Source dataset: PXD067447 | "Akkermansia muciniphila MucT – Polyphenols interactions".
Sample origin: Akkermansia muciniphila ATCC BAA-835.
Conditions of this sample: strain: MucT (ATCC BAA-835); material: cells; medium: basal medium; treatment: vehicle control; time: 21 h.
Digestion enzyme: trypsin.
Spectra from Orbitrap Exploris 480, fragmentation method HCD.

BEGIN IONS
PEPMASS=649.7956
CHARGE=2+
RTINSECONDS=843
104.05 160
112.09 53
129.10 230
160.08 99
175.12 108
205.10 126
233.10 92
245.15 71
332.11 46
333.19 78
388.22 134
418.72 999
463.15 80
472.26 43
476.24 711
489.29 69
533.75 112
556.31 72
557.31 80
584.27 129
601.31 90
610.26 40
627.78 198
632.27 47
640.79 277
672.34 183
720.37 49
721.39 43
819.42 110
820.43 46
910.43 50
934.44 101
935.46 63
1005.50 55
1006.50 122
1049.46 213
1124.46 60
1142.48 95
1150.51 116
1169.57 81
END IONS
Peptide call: MTDDFAERTGR (confident)
From protein: methylmalonyl-CoA mutase (Amuc_1983, B2UNS8)
Protein positions: 572-582
Species: Akkermansia muciniphila
Stretches of unproven order: F5-E7, T9-G10
Annotated peaks:
104.05: imm. M
112.09: imm. R-NH3
175.12: y1
205.10: a2
233.10: b2
332.11: int(TDD)
333.19: y3
418.72: y7++
463.15: b4
472.26: y4-NH3
476.24: y8++
489.29: y4
533.75: y9++
584.27: y10++
601.31: y5-NH3
640.79: precursor-H2O++
672.34: y6-NH3
819.42: y7-NH3
934.44: y8-NH3
1049.46: y9-NH3
1124.46: b10
1150.51: y10-NH3